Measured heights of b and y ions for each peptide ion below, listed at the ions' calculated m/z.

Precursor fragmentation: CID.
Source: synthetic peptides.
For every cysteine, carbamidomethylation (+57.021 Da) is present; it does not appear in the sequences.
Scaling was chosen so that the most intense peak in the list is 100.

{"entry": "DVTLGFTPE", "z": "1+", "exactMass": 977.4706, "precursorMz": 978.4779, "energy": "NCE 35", "peaks": {"346.161": [3, "y3"],"486.256": [2, "b5"],"550.251": [2, "y5"],"633.324": [12, "b6"],"663.335": [8, "y6"],"734.372": [100, "b7"],"764.383": [4, "y7"],"831.425": [2, "b8"]}}

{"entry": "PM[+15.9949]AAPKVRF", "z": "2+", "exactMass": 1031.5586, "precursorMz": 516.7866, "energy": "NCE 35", "peaks": {"166.086": [6, "y1"],"245.095": [29, "b2"],"306.662": [2, "b6^2+"],"316.133": [20, "b3"],"322.187": [10, "y2"],"323.705": [14, "y5^2+"],"356.197": [7, "b7^2+"],"359.224": [10, "y6^2+"],"387.170": [33, "b4"],"394.742": [11, "y7^2+"],"421.256": [7, "y3"],"434.247": [59, "b8^2+"],"468.260": [37, "y8^2+"],"484.222": [4, "b5"],"549.351": [2, "y4"],"612.317": [2, "b6"],"646.404": [100, "y5"],"711.386": [5, "b7"],"717.441": [27, "y6"],"788.478": [72, "y7"],"867.487": [4, "b8"],"935.513": [4, "y8"]}}

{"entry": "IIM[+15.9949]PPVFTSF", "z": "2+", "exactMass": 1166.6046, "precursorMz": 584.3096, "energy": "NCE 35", "peaks": {"166.086": [3, "y1"],"227.175": [1, "b2"],"253.118": [9, "y2"],"354.166": [9, "y3"],"374.211": [15, "b3"],"471.264": [5, "b4"],"501.234": [100, "y4"],"568.316": [4, "b5"],"667.385": [40, "b6"],"697.356": [1, "y6"],"794.408": [22, "y7"],"814.453": [13, "b7"],"915.501": [12, "b8"],"941.444": [1, "y8"],"1002.533": [19, "b9"]}}

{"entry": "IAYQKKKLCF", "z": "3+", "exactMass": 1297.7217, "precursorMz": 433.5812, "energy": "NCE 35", "peaks": {"185.128": [6, "b2"],"348.192": [1, "b3"],"412.247": [1, "y6^2+"],"557.807": [54, "y8^2+"],"567.296": [4, "y4"],"593.326": [100, "y9^2+"]}}

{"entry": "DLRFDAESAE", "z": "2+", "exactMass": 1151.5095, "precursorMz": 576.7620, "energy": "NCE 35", "peaks": {"219.098": [16, "y2"],"229.118": [2, "b2"],"306.130": [23, "y3"],"359.680": [1, "b6^2+"],"385.219": [12, "b3"],"424.201": [3, "b7^2+"],"435.172": [11, "y4"],"462.707": [6, "y8^2+"],"467.717": [15, "b8^2+"],"503.235": [87, "b9^2+"],"506.209": [7, "y5"],"519.249": [3, "y9^2+"],"532.288": [5, "b4"],"621.236": [3, "y6"],"647.315": [11, "b5"],"718.352": [22, "b6"],"768.305": [9, "y7"],"847.394": [83, "b7"],"924.406": [5, "y8"],"934.427": [47, "b8"],"1005.464": [100, "b9"]}}

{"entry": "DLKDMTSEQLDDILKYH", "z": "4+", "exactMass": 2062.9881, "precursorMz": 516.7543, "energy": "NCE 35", "peaks": {"229.118": [10, "b2"],"337.205": [2, "y5^2+"],"339.519": [5, "y8^3+"],"352.668": [21, "b6^2+"],"357.213": [2, "b3"],"382.205": [16, "y9^3+"],"394.719": [5, "y6^2+"],"396.184": [5, "b7^2+"],"425.219": [18, "y10^3+"],"447.235": [5, "y3"],"452.232": [59, "y7^2+"],"454.230": [79, "y11^3+"],"460.705": [28, "b8^2+"],"472.240": [2, "b4"],"487.912": [10, "y12^3+"],"508.774": [89, "y8^2+"],"524.734": [3, "b9^2+"],"560.319": [3, "y4"],"569.935": [2, "y14^3+"],"572.803": [100, "y9^2+"],"581.276": [7, "b10^2+"],"603.281": [13, "b5"],"612.633": [92, "y15^3+"],"637.325": [33, "y10^2+"],"638.790": [5, "b11^2+"],"673.403": [7, "y5"],"680.841": [84, "y11^2+"],"704.328": [23, "b6"],"731.365": [8, "y12^2+"],"791.360": [10, "b7"],"920.403": [5, "b8"]}}